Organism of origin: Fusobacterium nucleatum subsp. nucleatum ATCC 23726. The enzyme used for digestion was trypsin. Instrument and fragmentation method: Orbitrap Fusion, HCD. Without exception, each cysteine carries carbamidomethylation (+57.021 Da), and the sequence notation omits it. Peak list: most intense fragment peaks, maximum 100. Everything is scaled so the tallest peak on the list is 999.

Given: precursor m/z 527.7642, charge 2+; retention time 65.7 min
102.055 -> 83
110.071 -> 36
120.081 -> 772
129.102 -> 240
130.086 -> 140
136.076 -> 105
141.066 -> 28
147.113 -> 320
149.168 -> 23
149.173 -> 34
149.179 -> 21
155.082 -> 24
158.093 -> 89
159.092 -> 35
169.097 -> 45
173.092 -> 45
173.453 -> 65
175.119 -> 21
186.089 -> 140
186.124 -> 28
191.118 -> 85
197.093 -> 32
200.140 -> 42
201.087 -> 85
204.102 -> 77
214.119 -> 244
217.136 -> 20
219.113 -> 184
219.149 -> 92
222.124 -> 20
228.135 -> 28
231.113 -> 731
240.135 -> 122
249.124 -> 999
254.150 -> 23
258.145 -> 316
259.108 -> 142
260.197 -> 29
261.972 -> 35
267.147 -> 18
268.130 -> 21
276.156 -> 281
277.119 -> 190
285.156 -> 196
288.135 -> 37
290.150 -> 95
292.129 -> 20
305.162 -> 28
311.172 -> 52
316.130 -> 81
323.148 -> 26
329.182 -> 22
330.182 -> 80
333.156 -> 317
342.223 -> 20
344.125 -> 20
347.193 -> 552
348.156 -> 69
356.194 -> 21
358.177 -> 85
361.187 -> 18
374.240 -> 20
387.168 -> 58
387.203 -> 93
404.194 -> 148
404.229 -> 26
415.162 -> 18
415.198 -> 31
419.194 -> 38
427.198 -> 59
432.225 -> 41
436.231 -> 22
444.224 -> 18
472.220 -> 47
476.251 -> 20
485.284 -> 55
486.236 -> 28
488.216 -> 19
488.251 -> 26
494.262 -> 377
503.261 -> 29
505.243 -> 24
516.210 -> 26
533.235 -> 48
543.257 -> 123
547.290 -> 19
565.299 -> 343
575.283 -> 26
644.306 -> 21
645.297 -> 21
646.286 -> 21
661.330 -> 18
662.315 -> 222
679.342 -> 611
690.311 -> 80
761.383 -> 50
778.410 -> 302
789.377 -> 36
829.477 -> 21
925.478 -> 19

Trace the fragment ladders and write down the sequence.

Taking the precursor at m/z 527.7642 with its charge of 2+, we get a neutral mass of 1053.514 Da.

y series, read from the C-terminus, starting from water plus a proton (19.018):
y1 147.113: +128.095 = K
y2 276.156: +129.043 = E
y3 347.193: +71.037 = A
y4 494.262: +147.069 = F
y5 565.299: +71.037 = A
y6 679.342: +114.043 = N
y7 778.410: +99.068 = V
y8 925.478: +147.068 = F
MH+ exceeds the last y ion by 129.04, corresponding to E

The assignment is EFVNAFAEK, and calculation gives its mass as 1053.513 Da.

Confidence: 99%
Identified fragments:
| m/z | ion |
|---|---|
| 249.124 | a2 |
| 120.081 | immonium F |
| 679.342 | y6 |
| 347.193 | y3 |
| 494.262 | y4 |
| 565.299 | y5 |
| 147.113 | y1 |
| 333.156 | int. NAF |
| 258.145 | y2-H2O |
| 778.410 | y7 |
| 276.156 | y2 |
| 214.119 | int. VN |
| 129.102 | y1-H2O |
| 662.315 | y6-NH3 |
| 285.156 | int. VNA |
| 277.119 | b2 |
| 219.113 | int. AF |
| 404.194 | int. NAFA |
| 259.108 | b2-H2O |
| 130.086 | y1-NH3 |
| 186.089 | int. NA |
| 543.257 | b5-H2O |
| 290.150 | int. AFA |
| 158.093 | int. NA-CO |
| 358.177 | b3-H2O |
| 201.087 | int. AE |
| 191.118 | int. AF-CO |
| 102.055 | a1 |
| 348.156 | int. FAE |
| 761.383 | y7-NH3 |
| 472.220 | b4-H2O |
| 173.092 | int. AE-CO |
| 432.225 | int. FVNA |
| 419.194 | int. AFAE |
| 186.124 | int. VN-CO |
| 329.182 | y3-H2O |
| 476.251 | y4-H2O |
| 547.290 | y5-H2O |
| 925.478 | y8 |
| 661.330 | y6-H2O |
| 361.187 | int. FVN |